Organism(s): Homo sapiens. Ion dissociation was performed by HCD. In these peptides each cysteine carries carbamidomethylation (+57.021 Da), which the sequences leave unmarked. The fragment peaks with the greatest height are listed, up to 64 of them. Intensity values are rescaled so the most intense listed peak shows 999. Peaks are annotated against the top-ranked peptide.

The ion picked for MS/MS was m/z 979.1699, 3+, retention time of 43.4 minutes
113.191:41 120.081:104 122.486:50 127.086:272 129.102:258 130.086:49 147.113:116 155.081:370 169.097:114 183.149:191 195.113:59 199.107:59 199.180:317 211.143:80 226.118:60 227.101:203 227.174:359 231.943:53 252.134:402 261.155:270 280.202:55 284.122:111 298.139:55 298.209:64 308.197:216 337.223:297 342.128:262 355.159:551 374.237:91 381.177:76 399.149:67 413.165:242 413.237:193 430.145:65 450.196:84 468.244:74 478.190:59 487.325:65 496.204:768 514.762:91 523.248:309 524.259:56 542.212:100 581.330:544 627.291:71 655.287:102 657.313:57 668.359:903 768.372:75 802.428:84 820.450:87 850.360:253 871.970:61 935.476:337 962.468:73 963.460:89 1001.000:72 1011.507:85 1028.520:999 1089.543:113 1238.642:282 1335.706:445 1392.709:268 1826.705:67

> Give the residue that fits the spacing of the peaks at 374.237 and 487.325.
The gap comes to 113.088. The residue that fits is leucine or isoleucine (L/I), residue mass 113.084.

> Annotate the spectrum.
127.09: int PG-28
129.10: y(1)-18
130.09: y(1)-17
147.11: y(1)
155.08: int PG
169.10: int PA
183.15: int PI-28
195.11: int PP
199.11: int PE-28
199.18: a(2)
211.14: int PI
227.10: int PE
227.17: b(2)
252.13: int PGP
261.16: y(2)
280.20: b(3)-18
284.12: int ADP
298.14: int PEA
298.21: b(3)
308.20: int PPI
342.13: int PED
355.16: int ADPA
374.24: y(3)
381.18: int DPAP
399.15: int GPED
413.17: int PEAD
413.24: b(4)
487.33: y(4)
496.20: int PGPED
514.76: y(9)(2+)
523.25: int PAPAAD
581.33: b(6)
655.29: int PEADEL
668.36: y(12)(2+)
802.43: y(7)
820.45: b(9)
935.48: b(10)
1001.00: y(19)(2+)
1011.51: y(9)-17
1028.52: y(9)
1089.54: b(12)
1238.64: y(11)
1335.71: y(12)
1392.71: y(13)

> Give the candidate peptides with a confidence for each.
LLADPAPAADPGPEDIGPPIPEADELLNK
Reliability: firm

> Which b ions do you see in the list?
b2, b3, b4, b6, b9, b10 and b12.